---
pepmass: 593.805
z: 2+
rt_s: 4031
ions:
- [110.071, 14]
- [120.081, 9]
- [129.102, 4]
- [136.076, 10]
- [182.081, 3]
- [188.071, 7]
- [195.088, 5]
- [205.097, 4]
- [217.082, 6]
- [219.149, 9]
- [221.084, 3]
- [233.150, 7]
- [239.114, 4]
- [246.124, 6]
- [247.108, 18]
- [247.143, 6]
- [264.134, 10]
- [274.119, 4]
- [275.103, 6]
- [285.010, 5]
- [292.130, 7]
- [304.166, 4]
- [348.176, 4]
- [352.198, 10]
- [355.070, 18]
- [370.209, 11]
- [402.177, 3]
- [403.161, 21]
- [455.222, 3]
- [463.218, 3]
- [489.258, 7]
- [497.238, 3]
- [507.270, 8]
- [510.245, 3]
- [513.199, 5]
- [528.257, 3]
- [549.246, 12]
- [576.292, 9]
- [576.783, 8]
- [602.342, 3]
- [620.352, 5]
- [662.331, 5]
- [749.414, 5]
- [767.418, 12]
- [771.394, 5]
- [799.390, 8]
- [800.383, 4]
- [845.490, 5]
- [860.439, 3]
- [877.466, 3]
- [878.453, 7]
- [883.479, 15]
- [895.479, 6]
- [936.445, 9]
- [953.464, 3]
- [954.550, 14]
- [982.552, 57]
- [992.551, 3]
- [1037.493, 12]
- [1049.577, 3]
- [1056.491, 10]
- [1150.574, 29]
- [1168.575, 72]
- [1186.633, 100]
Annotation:
233.15	y2
370.21	y3
507.27	y4
620.35	y5
767.42	y6
895.48	y7
292.13	b2
528.26	b8++
352.20	y3-H2O
489.26	y4-H2O
602.34	y5-H2O
749.41	y6-H2O
877.47	y7-H2O
878.45	y7-NH3
274.12	b2-H2O
275.10	b2-NH3
402.18	b3-H2O
403.16	b3-NH3
549.25	b4-H2O
662.33	b5-H2O
799.39	b6-H2O
936.45	b7-H2O
1037.49	b8-H2O
264.13	a2
110.07	immonium H
120.08	immonium F
136.08	immonium Y
Matches:
  QYQFLHHTL: 99%
Formula: C56H79N15O14; Monoisotopic mass: 1185.5931 Da; Matched intensity: 32%; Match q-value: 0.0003; From protein: Tyrosine-protein phosphatase non-receptor type 7 (PTPN7, P35236); Organism: Homo sapiens; Precursor neutral mass: 1185.595 Da; Residues the ladder does not order: Q1-Y2

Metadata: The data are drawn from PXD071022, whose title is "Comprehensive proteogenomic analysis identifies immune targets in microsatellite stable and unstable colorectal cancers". Sample: Homo sapiens. Recorded for this sample: material: primary tumor tissue (colon); clinical group: colorectal adenocarcinoma; extract: HLA class I peptides (W6/32 immunoprecipitation). Digestion: none; peptides measured without protease treatment. Data acquired on Orbitrap Ascend.